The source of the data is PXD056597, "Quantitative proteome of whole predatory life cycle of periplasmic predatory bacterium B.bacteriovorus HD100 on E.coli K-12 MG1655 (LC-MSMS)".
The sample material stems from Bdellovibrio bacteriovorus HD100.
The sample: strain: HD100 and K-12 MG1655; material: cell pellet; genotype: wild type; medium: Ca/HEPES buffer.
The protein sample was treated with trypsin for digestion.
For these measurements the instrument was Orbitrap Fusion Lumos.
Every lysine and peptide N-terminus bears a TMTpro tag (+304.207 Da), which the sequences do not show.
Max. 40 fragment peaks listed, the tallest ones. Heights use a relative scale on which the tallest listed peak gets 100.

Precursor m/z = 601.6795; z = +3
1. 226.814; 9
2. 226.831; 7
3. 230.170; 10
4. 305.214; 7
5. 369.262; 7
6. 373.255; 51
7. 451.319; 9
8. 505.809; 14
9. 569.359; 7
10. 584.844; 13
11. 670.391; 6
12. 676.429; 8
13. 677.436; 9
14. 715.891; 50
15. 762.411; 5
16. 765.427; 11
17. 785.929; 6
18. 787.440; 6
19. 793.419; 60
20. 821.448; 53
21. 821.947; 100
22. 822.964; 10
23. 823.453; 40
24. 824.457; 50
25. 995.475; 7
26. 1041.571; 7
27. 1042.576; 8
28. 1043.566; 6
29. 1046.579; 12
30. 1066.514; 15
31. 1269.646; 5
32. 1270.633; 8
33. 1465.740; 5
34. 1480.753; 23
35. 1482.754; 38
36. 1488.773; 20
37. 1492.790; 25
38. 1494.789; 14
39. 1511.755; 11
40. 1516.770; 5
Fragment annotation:
* 305.214 = intact tag
* 369.262 = b1²⁺
* 373.255 = y3
* 505.809 = b4²⁺
* 584.844 = b6²⁺
* 715.891 = b8²⁺
* 765.427 = b9²⁺
* 793.419 = y7
* 995.475 = y9
* 1066.514 = y10
Top candidate: KASDGTFDVVR - 0.99
Modifications: only the fixed ones | Elemental formula: C67[13C]14H133N17[15N]4O24 | Explained intensity: 31% | Observed mass: 1802.017 Da